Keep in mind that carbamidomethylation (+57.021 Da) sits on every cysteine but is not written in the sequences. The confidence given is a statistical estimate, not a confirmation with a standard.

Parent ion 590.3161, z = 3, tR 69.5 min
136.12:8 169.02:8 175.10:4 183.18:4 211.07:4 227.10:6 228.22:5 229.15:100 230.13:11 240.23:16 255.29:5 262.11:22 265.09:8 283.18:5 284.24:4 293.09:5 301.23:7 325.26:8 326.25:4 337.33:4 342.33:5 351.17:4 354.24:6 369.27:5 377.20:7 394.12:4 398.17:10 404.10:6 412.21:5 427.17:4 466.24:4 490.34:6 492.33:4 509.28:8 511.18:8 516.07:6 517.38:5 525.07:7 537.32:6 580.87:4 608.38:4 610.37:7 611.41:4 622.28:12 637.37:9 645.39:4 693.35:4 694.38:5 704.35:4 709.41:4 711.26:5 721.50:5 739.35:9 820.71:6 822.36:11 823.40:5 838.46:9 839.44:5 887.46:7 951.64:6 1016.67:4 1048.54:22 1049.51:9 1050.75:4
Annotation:
y1 +R: 175.10
y2 +S: 262.11
y3 +D: 377.20
y4 +I: 490.34
y5 +F: 637.37
y7 +GQ: 822.36
y9 +PE: 1048.54
b2 +(fo)-IL: 255.29
b3 +N: 369.27
b4 +P: 466.24
b5 +A: 537.32
b6 +A: 608.38
b7 +I: 721.50
b3-H2O: 351.17
y7 isotope: 823.40
y9 isotope: 1049.51
Best match: (fo)-ILNPAAIPEGQFIDSR (prob. 85%)
Molecular formula: C79H125N21O25
From protein: Myosin-7 (MYH7, P12883)
Position in protein: 724-739
Taxon: Homo sapiens

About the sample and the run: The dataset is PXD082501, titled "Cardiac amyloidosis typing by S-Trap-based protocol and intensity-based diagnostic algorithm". The biological source of the sample is Homo sapiens. Digestion enzyme: trypsin. Mass spectrometer: Orbitrap Fusion. Fragmentation method: HCD. Fragment tolerance: 0.5 m/z.